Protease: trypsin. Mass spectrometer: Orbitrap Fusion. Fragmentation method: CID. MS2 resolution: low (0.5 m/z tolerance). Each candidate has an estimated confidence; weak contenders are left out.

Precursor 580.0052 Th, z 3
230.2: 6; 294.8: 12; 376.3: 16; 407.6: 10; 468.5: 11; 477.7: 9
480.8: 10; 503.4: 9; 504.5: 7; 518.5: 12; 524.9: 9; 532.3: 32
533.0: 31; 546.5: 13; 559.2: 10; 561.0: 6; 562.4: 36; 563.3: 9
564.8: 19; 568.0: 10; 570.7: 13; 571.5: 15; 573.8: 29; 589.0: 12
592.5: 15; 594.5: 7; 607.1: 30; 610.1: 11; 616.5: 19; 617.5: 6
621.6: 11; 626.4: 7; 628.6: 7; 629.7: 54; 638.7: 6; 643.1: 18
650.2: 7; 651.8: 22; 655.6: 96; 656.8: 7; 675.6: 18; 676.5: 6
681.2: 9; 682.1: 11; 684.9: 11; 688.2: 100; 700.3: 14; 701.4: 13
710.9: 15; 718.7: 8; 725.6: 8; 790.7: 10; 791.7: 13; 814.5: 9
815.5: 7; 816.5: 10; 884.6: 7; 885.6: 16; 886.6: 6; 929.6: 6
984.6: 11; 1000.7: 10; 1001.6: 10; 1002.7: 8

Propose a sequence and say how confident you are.
- [+229.1629]-RSDSLFQLWK[+229.1629], high, 98%

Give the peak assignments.
ion	m/z
y1	376.3
y2	562.4
b3++	294.8
b6++	468.5
b8++	589.0
b9++	682.1
b3-NH3	571.5
b7++ or y6++	532.3
y3 or b4	675.6
y2 M+1	563.3

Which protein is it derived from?
Pleckstrin homology-like domain family A member 2 (PHLDA2, Q53GA4), residues 16 to 25.

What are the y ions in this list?
y1 and y2.